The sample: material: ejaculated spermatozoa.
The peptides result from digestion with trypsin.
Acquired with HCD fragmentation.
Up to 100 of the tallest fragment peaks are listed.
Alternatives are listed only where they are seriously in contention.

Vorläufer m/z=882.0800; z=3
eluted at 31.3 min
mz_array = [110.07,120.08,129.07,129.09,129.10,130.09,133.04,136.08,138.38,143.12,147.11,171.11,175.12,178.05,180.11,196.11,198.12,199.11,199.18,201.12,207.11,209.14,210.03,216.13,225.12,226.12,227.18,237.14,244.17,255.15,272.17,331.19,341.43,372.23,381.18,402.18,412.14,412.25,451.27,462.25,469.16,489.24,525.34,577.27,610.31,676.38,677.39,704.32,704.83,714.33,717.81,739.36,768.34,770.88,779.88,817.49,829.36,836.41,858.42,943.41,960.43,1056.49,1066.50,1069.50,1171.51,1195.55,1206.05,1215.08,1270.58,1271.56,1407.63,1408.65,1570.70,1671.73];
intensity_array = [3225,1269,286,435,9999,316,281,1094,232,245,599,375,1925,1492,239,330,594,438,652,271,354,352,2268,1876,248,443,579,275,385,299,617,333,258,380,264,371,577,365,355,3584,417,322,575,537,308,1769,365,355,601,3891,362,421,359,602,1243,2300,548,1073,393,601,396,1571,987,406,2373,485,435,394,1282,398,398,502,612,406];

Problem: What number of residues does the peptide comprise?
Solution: Peptide length = 22 residues.

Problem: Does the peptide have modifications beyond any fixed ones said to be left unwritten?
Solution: Yes, deamidation on Q8.

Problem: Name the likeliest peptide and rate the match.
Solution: SKGSFSIQ[+0.9840]HTYHVDINDHDWTR, probability 0.95

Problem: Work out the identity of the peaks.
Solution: 714.33: y5 | 462.25: y3 | 110.07: immonium H | 1171.51: y9 | 175.12: y1 | 216.13: b2 | 1056.49: y8 | 1270.58: y10 | 120.08: immonium F | 136.08: immonium Y | 836.41: b8 | 1570.70: y12 | 943.41: y7 | 198.12: b2-H2O | 829.36: y6 | 577.27: y4 | 199.11: b2-NH3 | 1206.05: y20-H2O(2+) | 1069.50: y17(2+) | 1671.73: y13 | 1407.63: y11 | 960.43: y15-H2O(2+) | 402.18: internal-HTY | 704.32: y11(2+) | 209.14: internal-HV-CO | 489.24: b5-H2O | 255.15: b3-H2O | 237.14: internal-HV | 201.12: internal-SI

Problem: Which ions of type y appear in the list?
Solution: y1, y3, y4, y5, y6, y7, y8, y9, y10, y11, y12, y13 and y17.

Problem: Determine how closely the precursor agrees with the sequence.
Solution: The expected m/z is 882.0774, making the error +3.0 ppm.

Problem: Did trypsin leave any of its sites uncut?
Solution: 1 left uncut: after K2.